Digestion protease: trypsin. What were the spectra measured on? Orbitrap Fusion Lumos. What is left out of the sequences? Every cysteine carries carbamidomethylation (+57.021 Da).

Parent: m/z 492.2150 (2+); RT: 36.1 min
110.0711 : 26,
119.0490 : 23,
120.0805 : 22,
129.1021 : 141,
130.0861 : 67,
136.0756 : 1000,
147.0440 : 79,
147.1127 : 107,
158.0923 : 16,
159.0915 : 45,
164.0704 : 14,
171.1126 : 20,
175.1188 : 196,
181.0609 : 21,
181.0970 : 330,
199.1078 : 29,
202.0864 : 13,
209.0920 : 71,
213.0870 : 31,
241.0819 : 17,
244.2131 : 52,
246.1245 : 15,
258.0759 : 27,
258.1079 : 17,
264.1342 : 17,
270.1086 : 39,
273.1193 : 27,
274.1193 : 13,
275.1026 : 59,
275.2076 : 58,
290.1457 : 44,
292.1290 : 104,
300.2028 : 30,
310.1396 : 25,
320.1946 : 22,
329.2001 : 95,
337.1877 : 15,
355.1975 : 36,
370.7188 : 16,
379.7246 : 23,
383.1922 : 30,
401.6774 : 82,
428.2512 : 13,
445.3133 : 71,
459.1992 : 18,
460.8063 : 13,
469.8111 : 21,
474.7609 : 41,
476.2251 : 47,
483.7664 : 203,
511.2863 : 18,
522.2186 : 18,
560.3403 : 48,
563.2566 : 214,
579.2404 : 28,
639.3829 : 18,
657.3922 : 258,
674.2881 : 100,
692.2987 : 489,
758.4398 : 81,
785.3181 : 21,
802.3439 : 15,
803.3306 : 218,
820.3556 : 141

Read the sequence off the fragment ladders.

For the precursor at m/z 492.2150 in charge state 2+, the neutral mass is 982.415 Da.

Reading from the C-terminal end, the y series starts at water plus a proton (19.018):
y1 175.1188: +156.1010 = R
y2 290.1457: +115.0269 = D
y3 476.2251: +186.0794 = W
y4 563.2566: +87.0315 = S
y5 692.2987: +129.0421 = E
y6 820.3556: +128.0569 = Q
Between the last y ion and the whole peptide (MH+): 163.07 = Y

Result: YQESWDR, 982.414 Da (calculated).

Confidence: 0.99
Peaks accounted for:
136.0756  immonium Y
158.0923  y1-NH3
159.0915  immonium W
175.1188  y1
258.1079  QE internal
264.1342  a2
273.1193  y2-NH3
274.1193  b2-H2O
275.1026  b2-NH3
290.1457  y2
292.1290  b2
401.6774  y6-H2O^2
459.1992  y3-NH3
476.2251  y3
563.2566  y4
674.2881  y5-H2O
692.2987  y5
802.3439  y6-H2O
803.3306  y6-NH3
820.3556  y6